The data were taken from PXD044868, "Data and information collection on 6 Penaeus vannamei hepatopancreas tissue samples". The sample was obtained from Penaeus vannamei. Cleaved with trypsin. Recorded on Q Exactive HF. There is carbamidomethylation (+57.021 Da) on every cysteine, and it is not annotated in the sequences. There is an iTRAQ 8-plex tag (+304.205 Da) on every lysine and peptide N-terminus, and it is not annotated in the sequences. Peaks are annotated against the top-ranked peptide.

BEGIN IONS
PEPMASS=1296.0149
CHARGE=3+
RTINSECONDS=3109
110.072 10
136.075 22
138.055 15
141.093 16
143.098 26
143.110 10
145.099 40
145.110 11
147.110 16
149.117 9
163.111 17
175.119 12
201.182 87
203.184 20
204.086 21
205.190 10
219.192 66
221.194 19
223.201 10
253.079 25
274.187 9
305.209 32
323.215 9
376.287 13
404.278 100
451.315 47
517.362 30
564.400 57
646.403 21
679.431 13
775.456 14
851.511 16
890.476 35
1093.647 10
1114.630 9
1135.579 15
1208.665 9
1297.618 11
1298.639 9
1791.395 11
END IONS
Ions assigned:
m/z 451.315: y1
m/z 564.400: y2
m/z 679.431: y3
m/z 851.511: y5
m/z 1093.647: y7
m/z 1208.665: y8
m/z 1114.630: y15(2+)
m/z 404.278: b1
m/z 517.362: b2
m/z 646.403: b3
m/z 775.456: b4
m/z 890.476: b5
m/z 1135.579: b8
m/z 1298.639: b9
m/z 274.187: y2-17(2+)
m/z 376.287: a1
m/z 136.075: Imm-Y
Hits:
#1 VIEEDSGTYTCVATNLMGKDEITADLK [0.99]
Modified residues: only the fixed ones
Calculated mass: 3885.0155 Da
Precursor error: +1.9 ppm
Backbone bonds with an ion: 14 of 26
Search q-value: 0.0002
Neutral mass: 3885.023 Da